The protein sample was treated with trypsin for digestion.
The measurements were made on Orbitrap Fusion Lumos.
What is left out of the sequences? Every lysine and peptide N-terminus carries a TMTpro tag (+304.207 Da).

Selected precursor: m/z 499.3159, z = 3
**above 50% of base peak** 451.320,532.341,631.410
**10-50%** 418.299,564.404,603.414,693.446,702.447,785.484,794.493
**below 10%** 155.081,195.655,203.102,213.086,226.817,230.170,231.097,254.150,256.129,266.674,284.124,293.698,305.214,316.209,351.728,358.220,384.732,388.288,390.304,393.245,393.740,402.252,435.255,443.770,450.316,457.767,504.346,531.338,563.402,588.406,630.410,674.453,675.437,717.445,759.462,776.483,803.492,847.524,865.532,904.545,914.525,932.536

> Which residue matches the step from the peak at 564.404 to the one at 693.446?
Gap 129.042: glutamate (E), residue mass 129.043.

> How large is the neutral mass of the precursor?
With 1.00728 as the proton mass, (m/z − 1.00728) × 3 = 1494.926 Da.

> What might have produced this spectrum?
INVATELK
Reliability: 99%

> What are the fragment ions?
y1 (451.32); y2 (564.40); y3 (693.45); y4 (794.49); y5 (865.53); b1 (418.30); b2 (532.34); b3 (631.41); b4 (702.45); b5 (803.49); b6 (932.54); y3-H2O (675.44); y4-H2O (776.48); y5-H2O (847.52); b5-H2O (785.48); b6-H2O (914.53); a1 (390.30); a2 (504.35); a3 (603.41); a4 (674.45); a6 (904.55); int(TE-CO) (203.10); int(TE-H2O) (213.09); int(TE) (231.10); cleaved tag (305.21)

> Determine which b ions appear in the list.
b1, b2, b3, b4, b5 and b6.

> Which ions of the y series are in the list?
y1, y2, y3, y4 and y5.

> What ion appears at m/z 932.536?
Ion: b6. m/z: 932.536. Corresponds to the first 6 residues (INVATE), charge 1+.

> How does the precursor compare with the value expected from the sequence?
Since the calculated m/z is 499.3162, the error works out to -0.5 ppm.